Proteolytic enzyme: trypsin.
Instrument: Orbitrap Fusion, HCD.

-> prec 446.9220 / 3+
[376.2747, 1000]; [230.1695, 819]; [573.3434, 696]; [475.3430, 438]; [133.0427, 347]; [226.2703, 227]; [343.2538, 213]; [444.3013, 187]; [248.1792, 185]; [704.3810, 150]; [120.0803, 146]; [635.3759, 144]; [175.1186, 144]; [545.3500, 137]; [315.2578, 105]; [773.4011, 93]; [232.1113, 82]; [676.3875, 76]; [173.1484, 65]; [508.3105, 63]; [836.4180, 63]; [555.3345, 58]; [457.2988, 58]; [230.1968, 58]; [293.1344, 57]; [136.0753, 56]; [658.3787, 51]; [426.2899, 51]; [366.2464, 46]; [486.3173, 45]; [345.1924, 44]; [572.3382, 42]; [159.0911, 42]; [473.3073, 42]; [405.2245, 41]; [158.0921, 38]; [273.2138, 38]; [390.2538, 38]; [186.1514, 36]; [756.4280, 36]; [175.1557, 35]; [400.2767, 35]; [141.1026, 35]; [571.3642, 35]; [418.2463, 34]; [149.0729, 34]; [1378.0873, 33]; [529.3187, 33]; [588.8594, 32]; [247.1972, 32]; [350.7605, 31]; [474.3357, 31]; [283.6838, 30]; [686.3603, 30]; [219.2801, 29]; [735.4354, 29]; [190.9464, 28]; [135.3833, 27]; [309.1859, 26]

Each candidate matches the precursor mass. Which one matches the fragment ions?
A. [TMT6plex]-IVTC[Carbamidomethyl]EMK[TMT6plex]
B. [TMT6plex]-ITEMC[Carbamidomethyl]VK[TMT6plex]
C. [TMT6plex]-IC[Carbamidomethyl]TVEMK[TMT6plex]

The answer is B.

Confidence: 99%
What each peak is: 133.0427 = imm C(cam) | 230.1695 = intact tag | 315.2578 = a1 | 343.2538 = b1 | 376.2747 = y1 | 426.2899 = b2-H2O | 444.3013 = b2 | 475.3430 = y2 | 545.3500 = a3 | 555.3345 = b3-H2O | 573.3434 = b3 | 635.3759 = y3 | 676.3875 = a4 | 704.3810 = b4